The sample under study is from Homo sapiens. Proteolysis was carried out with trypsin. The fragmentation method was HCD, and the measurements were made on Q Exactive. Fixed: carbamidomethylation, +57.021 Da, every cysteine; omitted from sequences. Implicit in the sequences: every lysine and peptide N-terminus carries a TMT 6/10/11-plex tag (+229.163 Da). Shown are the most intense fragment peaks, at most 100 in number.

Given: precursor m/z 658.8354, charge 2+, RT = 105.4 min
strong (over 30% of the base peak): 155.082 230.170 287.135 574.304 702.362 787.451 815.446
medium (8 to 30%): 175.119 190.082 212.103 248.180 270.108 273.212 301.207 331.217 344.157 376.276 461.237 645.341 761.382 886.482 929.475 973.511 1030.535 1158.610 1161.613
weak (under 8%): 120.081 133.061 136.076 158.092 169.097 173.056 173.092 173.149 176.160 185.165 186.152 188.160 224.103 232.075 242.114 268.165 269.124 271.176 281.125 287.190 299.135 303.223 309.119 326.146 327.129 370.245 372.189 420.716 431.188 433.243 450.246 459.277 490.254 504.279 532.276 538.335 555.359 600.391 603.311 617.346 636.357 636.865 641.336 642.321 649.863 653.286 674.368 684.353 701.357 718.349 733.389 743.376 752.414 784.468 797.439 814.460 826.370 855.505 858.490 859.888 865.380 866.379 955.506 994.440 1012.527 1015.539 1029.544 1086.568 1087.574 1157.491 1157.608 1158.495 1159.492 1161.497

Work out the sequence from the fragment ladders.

The neutral mass calculated from the precursor m/z 658.8354 and charge 2+ is 1315.656 Da.

From a start of water plus a proton (19.018), the y ions read from the C-terminal end:
y1 133.061: +114.043 = N
y2 190.082: +57.021 = G
y3 287.135: +97.053 = P
y4 344.157: +57.022 = G
y5 431.188: +87.031 = S
Step from the final y ion to the whole peptide (MH+): 885.48 = an unread stretch

b ladder from the N-terminus, baseline proton = 1.007:
b1 331.217: +330.210 = T with the terminal +229.16
b2 459.277: +128.060 = Q
b3 574.304: +115.027 = D
b4 645.341: +71.037 = A
b5 702.362: +57.021 = G
b6 815.446: +113.084 = L/I
b7 886.482: +71.036 = A
b8 973.511: +87.029 = S
b9 1030.535: +57.024 = G
MH+ - H2O - last b ion: 268.12 = a gap that fits H + M (order open)

The peptide in the match is TQDAGIASGPGN, at 1315.657 Da by calculation. The mass differences alone cannot distinguish L from I.

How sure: very strong
Fragment assignments: y1 = 133.061, internal-GP = 155.082, y2-NH3 = 173.056, y2 = 190.082, internal-GPG = 212.103, internal-SGP-H2O = 224.103, tag ion = 230.170, internal-SGP = 242.114, y3-H2O = 269.124, y3-NH3 = 270.108, y3 = 287.135, internal-SGPG = 299.135, a1 = 303.223, y4-H2O = 326.146, y4-NH3 = 327.129, b1 = 331.217, y4 = 344.157, y5 = 431.188, b2 = 459.277, b3 = 574.304, a4 = 617.346, b4 = 645.341, a5 = 674.368, b5-H2O = 684.353, b5 = 702.362, a6 = 787.451, b6-H2O = 797.439, b6 = 815.446, a7 = 858.490, b7 = 886.482, b8-H2O = 955.506, b8 = 973.511, b9-H2O = 1012.527, b9 = 1030.535